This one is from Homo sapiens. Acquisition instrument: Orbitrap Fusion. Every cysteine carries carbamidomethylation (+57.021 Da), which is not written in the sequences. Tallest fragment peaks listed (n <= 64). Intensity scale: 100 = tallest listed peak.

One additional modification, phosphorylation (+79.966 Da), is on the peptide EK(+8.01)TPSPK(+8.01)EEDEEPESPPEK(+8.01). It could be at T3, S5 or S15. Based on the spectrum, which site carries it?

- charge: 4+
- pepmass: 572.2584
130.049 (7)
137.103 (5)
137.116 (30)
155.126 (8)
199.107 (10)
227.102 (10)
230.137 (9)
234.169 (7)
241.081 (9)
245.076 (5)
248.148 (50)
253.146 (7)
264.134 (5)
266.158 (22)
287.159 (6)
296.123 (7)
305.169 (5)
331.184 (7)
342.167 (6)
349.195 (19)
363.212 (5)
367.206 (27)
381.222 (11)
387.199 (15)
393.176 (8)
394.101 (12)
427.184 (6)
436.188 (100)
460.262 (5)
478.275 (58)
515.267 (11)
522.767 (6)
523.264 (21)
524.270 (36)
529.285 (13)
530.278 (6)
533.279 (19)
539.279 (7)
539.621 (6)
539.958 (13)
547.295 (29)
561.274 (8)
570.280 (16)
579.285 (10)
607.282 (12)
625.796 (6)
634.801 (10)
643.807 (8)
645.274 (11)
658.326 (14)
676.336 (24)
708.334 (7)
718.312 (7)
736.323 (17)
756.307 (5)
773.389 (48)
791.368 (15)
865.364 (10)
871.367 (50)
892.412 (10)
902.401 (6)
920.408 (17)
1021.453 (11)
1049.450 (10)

Modification at S15 explains y7++ at 436.188, y5 at 645.274 and y7 at 871.367; modification at S5 does not. Fits S15, not T3: b3 at 367.206, y7++ at 436.188 and y7 at 871.367. Modified at S15: EK(+8.01)TPSPK(+8.01)EEDEEPES(+79.97)PPEK(+8.01).

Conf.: high, 99%
Peak annotations: y1-H2O = 137.116, y1 = 155.126, internal-TP = 199.107, internal-EP = 227.102, internal-PK(+8.01) = 234.169, internal-ED = 245.076, b2-H2O = 248.148, b2 = 266.158, b8+++ = 305.169, b3-H2O = 349.195, y3-H2O = 363.212, b3 = 367.206, y3 = 381.222, y7-H3PO4++ = 387.199, internal-PES(+79.97) = 394.101, y7-H2O++ = 427.184, y7++ = 436.188, y4-H2O = 460.262, y4 = 478.275, b5-H2O = 533.279, y5-H3PO4 = 547.295, b10-H2O++ = 570.280, b10++ = 579.285, internal-PK(+8.01)EED = 607.282, b11-H2O++ = 634.801, b11++ = 643.807, y5 = 645.274, y6-H3PO4 = 676.336, b12++ = 708.334, internal-PK(+8.01)EEDE = 736.323, y6-H2O = 756.307, y7-H3PO4 = 773.389, y7 = 871.367